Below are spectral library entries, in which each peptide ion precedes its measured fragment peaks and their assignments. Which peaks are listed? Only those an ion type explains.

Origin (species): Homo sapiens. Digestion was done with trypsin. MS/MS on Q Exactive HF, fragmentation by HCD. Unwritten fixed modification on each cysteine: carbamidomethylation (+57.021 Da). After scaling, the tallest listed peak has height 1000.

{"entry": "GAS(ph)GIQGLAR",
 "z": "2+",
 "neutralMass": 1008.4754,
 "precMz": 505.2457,
 "Mz": [129.066, 175.119, 198.088, 246.156, 255.109, 272.664, 359.240, 368.193, 392.227, 416.262, 427.746, 456.256, 496.251, 527.294, 544.321, 657.404, 714.427, 783.447],
 "i": [96, 129, 61, 156, 314, 28, 53, 245, 304, 464, 107, 317, 71, 134, 1000, 142, 184, 114],
 "ion": ["b2", "y1", "b3-H3PO4", "y2", "b4-H3PO4", "y5(2+)", "y3", "b5-H3PO4", "y8-H3PO4(2+)", "y4", "y9-H3PO4(2+)", "parent-H3PO4(2+)", "b6-H3PO4", "y5-NH3", "y5", "y6", "y7", "y8-H3PO4"]}
Match confidence: almost certain

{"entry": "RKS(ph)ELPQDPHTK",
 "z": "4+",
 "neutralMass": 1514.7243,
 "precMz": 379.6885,
 "Mz": [110.072, 129.103, 130.087, 147.113, 193.114, 198.124, 207.124, 226.119, 226.605, 232.635, 233.127, 235.119, 239.114, 241.640, 244.094, 248.161, 268.177, 285.204, 336.167, 341.146, 354.177, 367.209, 385.220, 402.705, 411.235, 411.709, 468.750, 482.273, 483.267, 517.738, 596.352, 597.299, 666.333, 694.329, 725.359],
 "i": [75, 217, 60, 93, 45, 53, 48, 119, 33, 109, 42, 217, 94, 1000, 43, 141, 36, 141, 63, 421, 100, 80, 207, 54, 40, 222, 104, 177, 162, 150, 205, 34, 56, 95, 34],
 "ion": ["imm(H)", "y1-H2O", "y1-NH3", "y1", "y3(2+)", "internal PQ-CO", "internal PH-CO", "internal PQ", "b3(2+)", "y4-H2O(2+)", "y4-NH3(2+)", "internal PH", "internal HT", "y4(2+)", "internal QD", "y2", "b2-NH3", "b2", "internal PHT", "internal PQD", "y6-H2O(2+)", "y3-H2O", "y3", "y7-H2O(2+)", "b7-H3PO4(2+)", "y7(2+)", "b8-H3PO4(2+)", "y4", "b4-H3PO4", "b8(2+)", "b5-H3PO4", "y5", "a5", "b5", "y6"]}
Match confidence: almost certain